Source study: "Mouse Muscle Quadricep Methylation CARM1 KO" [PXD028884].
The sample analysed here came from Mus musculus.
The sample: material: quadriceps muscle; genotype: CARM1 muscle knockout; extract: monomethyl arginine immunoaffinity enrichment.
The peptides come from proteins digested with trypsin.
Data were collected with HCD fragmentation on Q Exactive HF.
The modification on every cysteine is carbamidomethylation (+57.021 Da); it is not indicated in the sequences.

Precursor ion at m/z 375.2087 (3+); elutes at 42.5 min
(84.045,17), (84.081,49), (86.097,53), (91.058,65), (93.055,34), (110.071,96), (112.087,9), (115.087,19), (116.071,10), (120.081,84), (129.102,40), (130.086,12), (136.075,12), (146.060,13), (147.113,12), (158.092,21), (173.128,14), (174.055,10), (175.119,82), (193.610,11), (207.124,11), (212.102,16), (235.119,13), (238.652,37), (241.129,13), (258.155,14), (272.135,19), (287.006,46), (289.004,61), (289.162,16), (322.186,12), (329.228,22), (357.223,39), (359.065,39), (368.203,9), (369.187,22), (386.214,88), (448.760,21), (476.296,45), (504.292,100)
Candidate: SR(me)VFPHPNR
Est. probability: 90%
Next best: none in contention
PTMs: methylation on R2
Monoisotopic mass: 1122.6047 Da
Share of listed intensity explained: 56%
Organism: Mus musculus
Assignments:
175.119,y1
289.162,y2
386.214,y3
193.610,y3++
258.155,b2
357.223,b3
504.292,b4
158.092,y1-NH3
272.135,y2-NH3
368.203,y3-H2O
369.187,y3-NH3
241.129,b2-NH3
329.228,a3
476.296,a4
207.124,internal-PH-CO
212.102,internal-PN
235.119,internal-PH
110.071,H immonium
112.087,R-NH3 immonium
120.081,F immonium